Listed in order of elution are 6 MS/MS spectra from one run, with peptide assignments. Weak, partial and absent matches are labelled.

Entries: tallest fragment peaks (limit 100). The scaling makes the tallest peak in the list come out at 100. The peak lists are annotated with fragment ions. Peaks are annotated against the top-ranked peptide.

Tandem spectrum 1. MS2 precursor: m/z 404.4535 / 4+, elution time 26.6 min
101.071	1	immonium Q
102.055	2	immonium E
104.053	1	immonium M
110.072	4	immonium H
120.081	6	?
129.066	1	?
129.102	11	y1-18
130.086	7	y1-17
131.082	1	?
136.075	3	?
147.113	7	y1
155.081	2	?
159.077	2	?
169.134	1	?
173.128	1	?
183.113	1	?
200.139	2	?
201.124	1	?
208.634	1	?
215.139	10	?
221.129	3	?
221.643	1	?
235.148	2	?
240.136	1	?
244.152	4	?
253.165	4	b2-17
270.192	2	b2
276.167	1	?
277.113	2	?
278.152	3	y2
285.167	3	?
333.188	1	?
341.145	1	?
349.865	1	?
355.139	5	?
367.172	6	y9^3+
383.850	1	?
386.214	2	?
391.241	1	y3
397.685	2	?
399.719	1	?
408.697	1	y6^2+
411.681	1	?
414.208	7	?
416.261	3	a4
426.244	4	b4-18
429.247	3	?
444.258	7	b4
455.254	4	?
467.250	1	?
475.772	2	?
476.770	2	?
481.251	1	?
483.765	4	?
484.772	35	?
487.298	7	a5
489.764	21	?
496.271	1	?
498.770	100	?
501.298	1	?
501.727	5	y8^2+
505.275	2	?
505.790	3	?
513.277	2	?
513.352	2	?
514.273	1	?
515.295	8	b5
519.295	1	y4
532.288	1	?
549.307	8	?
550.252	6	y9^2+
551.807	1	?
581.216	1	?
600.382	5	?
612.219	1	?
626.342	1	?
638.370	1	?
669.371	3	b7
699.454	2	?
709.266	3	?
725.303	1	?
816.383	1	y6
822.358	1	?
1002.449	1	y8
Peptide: LRSSAPGEC[Carbamidomethyl]HQIMK with an M+1 precursor (prob. 0.99)
Cleavages seen: 10 of 13 | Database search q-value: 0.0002

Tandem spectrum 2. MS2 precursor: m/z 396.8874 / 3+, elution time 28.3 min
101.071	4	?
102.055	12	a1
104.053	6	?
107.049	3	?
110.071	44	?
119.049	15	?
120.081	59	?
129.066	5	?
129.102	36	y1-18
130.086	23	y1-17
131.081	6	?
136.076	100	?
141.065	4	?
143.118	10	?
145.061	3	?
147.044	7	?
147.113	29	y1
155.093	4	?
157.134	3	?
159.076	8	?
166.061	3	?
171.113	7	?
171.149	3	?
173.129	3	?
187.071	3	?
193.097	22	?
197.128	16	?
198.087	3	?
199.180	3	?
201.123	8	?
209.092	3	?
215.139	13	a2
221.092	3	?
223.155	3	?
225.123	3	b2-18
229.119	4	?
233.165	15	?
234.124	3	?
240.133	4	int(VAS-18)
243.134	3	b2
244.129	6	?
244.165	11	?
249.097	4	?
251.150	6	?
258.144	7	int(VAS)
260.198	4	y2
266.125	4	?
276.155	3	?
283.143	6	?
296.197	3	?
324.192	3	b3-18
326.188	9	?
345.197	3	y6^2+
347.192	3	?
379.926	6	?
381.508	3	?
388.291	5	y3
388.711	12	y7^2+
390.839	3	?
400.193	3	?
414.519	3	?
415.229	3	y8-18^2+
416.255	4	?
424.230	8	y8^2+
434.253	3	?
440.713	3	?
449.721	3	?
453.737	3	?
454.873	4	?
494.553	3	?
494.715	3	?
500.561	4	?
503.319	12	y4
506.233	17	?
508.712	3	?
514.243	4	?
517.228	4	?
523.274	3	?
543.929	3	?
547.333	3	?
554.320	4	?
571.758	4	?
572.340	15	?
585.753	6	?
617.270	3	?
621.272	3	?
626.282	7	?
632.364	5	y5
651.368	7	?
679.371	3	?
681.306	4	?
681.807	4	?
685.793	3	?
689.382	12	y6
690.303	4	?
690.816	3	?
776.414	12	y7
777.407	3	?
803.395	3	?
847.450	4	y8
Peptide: ELVASGEN[Deamidated]KIK (prob. 0.99)
Error: +0.5 ppm | Cleavages seen: 9 of 10 | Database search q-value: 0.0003

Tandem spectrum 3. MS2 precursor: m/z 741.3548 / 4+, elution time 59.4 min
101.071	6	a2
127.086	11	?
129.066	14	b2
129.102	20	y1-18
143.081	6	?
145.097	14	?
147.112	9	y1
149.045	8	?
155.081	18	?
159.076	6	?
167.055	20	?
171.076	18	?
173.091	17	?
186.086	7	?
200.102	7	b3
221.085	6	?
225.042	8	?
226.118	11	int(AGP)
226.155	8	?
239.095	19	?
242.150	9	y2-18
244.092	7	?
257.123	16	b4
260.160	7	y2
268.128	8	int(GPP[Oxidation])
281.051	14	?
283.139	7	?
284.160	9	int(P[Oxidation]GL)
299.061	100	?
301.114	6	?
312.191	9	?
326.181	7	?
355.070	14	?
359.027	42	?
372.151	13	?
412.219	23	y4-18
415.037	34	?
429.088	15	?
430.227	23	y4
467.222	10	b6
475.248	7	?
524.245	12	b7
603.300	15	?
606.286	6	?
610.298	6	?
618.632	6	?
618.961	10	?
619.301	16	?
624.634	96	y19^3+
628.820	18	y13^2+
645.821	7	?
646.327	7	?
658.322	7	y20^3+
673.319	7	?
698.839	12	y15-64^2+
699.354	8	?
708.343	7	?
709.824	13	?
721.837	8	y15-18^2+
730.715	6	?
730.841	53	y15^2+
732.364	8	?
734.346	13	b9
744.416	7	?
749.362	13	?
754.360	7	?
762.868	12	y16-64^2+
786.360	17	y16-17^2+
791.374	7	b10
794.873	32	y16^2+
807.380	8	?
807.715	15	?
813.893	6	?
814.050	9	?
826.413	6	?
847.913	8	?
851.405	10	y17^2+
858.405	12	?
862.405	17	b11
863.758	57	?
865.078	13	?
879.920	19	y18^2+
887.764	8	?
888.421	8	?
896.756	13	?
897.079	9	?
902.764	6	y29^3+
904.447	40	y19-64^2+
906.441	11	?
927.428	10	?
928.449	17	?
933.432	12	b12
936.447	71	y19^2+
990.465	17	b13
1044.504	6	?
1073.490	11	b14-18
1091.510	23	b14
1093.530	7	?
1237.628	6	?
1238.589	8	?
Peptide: GAAGPP[Oxidation]GPP[Oxidation]GAAGTP[Oxidation]GLQGM[Oxidation]P[Oxidation]GERGGLGSP[Oxidation]GP[Oxidation]K (prob. 0.65)

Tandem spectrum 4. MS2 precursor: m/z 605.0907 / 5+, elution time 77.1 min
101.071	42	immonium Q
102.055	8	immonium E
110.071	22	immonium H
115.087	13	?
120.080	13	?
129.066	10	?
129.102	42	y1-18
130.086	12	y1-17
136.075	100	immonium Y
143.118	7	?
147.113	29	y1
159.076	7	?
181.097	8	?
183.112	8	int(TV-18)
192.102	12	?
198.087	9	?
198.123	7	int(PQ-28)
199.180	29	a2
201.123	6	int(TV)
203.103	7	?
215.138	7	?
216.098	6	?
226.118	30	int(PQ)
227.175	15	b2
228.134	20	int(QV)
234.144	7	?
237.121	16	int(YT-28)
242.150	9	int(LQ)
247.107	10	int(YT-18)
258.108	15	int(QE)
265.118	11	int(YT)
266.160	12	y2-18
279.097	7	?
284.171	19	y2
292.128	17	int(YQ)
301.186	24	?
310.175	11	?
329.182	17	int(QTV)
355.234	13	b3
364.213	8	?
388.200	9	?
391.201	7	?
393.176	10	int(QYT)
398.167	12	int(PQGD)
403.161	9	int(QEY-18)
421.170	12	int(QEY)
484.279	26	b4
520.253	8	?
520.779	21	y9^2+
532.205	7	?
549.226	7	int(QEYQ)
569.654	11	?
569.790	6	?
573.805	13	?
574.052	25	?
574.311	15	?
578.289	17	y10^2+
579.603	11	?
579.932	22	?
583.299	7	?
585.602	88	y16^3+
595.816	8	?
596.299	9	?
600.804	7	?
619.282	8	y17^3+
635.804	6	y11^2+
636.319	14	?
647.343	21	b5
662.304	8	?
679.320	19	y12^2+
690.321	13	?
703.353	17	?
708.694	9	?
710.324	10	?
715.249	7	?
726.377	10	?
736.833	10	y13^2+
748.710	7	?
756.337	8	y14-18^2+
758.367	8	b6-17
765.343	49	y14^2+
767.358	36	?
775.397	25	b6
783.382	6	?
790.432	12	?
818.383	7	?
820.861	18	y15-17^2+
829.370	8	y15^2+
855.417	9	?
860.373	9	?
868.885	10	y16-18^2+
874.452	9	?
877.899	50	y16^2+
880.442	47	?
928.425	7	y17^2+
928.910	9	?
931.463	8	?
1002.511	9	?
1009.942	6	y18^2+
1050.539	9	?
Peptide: ILQEYQVQYTPQGDSDN[Deamidated]GKENQTVHK with an M+1 precursor (prob. 0.90)
Cleavages seen: 17 of 25

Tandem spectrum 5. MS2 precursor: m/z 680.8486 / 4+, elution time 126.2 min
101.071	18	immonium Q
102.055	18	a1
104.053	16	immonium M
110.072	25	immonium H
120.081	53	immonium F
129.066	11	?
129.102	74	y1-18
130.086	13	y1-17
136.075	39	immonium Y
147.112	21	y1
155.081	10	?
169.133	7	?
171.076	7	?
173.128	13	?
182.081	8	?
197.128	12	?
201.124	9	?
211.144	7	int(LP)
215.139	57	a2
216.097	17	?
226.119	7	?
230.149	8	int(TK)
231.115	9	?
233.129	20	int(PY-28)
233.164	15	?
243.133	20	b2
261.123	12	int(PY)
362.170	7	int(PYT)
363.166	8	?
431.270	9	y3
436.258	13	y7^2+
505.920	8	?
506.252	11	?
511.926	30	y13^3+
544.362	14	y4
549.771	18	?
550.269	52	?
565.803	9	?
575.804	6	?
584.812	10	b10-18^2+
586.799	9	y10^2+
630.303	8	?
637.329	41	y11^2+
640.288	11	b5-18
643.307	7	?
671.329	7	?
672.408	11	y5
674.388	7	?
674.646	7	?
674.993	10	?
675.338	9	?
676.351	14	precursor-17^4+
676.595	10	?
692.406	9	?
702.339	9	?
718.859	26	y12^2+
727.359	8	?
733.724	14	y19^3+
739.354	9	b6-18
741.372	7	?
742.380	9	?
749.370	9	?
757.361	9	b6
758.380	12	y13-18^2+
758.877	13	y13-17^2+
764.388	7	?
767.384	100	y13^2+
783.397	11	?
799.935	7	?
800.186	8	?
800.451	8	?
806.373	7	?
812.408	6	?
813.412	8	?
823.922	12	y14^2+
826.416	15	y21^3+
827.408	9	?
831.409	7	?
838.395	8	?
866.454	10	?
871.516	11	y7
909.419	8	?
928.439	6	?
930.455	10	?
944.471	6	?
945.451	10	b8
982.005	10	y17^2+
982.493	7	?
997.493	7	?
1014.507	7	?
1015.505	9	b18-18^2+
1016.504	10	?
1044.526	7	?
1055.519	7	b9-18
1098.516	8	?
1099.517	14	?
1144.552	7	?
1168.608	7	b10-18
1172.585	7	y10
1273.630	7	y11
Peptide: EIMFHVSTKLPYTEGDAQQLQRK with an M+1 precursor (prob. 0.99)
Cleavages seen: 14 of 22 | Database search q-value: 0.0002

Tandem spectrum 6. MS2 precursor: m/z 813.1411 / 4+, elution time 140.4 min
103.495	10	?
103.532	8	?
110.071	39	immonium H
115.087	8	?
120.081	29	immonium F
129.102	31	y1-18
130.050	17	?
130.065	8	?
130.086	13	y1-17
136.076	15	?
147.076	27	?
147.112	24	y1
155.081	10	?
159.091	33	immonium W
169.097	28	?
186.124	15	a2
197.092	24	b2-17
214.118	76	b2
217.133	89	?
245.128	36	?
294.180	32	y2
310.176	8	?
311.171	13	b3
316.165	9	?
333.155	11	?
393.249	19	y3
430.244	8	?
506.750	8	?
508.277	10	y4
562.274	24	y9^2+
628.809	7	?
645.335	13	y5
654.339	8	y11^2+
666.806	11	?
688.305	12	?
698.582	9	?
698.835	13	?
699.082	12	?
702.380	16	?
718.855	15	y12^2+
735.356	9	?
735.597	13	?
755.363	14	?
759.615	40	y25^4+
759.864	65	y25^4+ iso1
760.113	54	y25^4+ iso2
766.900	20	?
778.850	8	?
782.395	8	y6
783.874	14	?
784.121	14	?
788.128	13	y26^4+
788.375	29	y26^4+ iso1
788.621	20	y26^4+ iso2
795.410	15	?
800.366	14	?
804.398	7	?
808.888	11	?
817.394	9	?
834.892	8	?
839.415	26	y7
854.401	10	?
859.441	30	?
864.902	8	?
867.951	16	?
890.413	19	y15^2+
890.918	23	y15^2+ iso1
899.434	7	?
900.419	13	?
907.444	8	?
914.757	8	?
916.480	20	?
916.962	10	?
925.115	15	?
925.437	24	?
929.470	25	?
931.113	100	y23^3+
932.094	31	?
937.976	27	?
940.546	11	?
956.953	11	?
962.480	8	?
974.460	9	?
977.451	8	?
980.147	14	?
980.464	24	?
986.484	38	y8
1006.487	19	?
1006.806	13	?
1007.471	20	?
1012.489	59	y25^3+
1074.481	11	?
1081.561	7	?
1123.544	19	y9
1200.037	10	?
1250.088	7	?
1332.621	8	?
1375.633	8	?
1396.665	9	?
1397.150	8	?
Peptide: VNPFPKDRWNNTPMDEALHFGHHDVFK with an M+1 precursor (prob. 0.85); VNPFPKDRWNN[Deamidated]TPMDEALHFGHHDVFK (prob. 0.05)
The extra dalton could be deamidation or an isotope peak.
Cleavages seen: 16 of 26 | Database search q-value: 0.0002

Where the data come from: In terms of species, the sample is from Homo sapiens. Experimental condition: material: brain; extract: sarkosyl-insoluble fraction; method: label-free LC-MS/MS, Q Exactive Plus. The proteins were cleaved with trypsin. Which fragmentation method? HCD.